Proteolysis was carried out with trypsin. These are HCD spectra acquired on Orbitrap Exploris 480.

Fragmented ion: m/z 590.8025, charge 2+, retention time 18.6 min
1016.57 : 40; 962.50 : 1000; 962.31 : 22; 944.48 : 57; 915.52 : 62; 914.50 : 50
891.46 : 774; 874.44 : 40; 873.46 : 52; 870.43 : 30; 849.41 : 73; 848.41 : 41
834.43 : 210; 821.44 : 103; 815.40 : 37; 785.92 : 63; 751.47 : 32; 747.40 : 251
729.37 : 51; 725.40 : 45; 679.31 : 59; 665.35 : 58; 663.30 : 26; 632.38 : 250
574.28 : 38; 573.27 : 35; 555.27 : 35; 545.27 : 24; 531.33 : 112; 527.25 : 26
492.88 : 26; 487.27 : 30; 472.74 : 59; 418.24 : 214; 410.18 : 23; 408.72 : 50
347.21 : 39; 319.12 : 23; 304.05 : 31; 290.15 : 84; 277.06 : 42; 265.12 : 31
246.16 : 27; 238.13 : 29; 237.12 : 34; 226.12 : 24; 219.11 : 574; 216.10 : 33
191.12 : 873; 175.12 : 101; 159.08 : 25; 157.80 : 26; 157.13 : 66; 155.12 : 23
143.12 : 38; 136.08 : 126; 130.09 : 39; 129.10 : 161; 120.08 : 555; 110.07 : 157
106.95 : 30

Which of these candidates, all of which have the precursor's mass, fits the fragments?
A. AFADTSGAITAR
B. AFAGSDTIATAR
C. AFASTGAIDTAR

Best fit: B
Matches (b and y ions) = 8 for A, 12 for B and 7 for C.

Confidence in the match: secure
Annotated peaks: 120.08 imm(F), 175.12 y1, 191.12 a2, 216.10 internal AGS, 219.11 b2, 246.16 y2, 290.15 b3, 347.21 y3, 408.72 y8-H2O^2, 418.24 y4, 472.74 y10-H2O^2, 531.33 y5, 632.38 y6, 747.40 y7, 834.43 y8, 873.46 y9-H2O, 874.44 y9-NH3, 891.46 y9, 944.48 y10-H2O, 962.50 y10